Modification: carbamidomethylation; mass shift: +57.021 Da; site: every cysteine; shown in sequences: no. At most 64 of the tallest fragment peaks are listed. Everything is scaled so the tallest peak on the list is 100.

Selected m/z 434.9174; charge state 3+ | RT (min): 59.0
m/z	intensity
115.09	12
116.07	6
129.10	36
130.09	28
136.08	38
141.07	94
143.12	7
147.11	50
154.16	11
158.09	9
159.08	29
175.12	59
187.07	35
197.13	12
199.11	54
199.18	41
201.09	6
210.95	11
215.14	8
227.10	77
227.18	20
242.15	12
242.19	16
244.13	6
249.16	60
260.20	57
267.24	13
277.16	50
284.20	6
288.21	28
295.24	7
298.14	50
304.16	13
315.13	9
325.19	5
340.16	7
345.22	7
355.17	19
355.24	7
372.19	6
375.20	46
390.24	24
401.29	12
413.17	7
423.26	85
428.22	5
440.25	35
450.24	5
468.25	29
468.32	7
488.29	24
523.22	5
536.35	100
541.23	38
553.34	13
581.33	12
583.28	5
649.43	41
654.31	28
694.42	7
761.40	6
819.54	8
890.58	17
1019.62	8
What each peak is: 147.11 -> y1; 260.20 -> y2; 423.26 -> y3; 536.35 -> y4; 649.43 -> y5; 819.54 -> y7; 890.58 -> y8; 1019.62 -> y9; 187.07 -> b2; 413.17 -> b4; 541.23 -> b6; 654.31 -> b7; 129.10 -> y1-H2O; 130.09 -> y1-NH3; 242.19 -> y2-H2O; 523.22 -> b6-H2O; 159.08 -> a2; 242.15 -> int(AGL); 284.20 -> int(GLL); 298.14 -> int(PEA); 355.17 -> int(PEAG); 355.24 -> int(AGLL); 390.24 -> int(LLY); 468.25 -> int(PEAGL); 581.33 -> int(PEAGLL); 136.08 -> immonium Y
Best hit: ADPEAGLLLYLK, confident
Elemental formula: C61H99N13O18 | Calculated mass: 1301.7231 Da | Precursor mass error: +5.6 ppm | Protein match: DNA replication ATP-dependent helicase/nuclease DNA2 (DNA2, P51530) | Location: 326-337 | Protein's organism: Homo sapiens

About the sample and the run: Sampled organism(s): Homo sapiens. Cleavage enzyme: trypsin. Fragmentation mode: HCD.